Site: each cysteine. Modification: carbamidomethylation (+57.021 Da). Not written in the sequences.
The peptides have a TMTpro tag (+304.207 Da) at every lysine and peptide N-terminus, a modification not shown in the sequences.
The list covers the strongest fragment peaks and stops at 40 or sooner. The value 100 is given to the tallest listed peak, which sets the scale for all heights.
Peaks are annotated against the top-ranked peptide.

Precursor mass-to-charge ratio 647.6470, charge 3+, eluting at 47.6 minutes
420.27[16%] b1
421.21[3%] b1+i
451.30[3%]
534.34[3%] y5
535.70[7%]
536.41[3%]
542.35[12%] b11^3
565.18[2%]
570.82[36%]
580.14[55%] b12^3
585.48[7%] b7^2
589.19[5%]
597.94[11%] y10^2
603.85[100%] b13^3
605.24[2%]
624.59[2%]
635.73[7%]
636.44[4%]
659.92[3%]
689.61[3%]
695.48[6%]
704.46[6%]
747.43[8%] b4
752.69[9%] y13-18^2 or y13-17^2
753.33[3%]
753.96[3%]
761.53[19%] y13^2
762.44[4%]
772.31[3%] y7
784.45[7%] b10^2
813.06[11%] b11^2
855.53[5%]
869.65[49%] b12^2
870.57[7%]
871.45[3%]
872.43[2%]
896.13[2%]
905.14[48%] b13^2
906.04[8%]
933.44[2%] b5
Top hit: DPTEWHVHTCGLAN
ID confidence: 99%
Could also be: none close
Chemical formula: C78[13C]7H126N22[15N]2O26S; Precursor error: +1.0 ppm; Explained intensity: 74%; Cleavages seen: 9 of 13; Source protein: Aryl-hydrocarbon-interacting protein-like 1 (AIPL1, Q9NZN9); Taxon: Homo sapiens; Observed mass: 1939.919 Da; Peptide ends: one end was not made by the enzyme

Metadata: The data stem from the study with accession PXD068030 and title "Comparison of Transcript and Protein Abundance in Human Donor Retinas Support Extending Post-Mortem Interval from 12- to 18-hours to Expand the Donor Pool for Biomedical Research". The sample is from Homo sapiens. Enzyme used for proteolysis: trypsin. Fragmentation was carried out by CID, with Orbitrap Eclipse as the instrument. Fragment masses are of low resolution, good to about 0.5 m/z.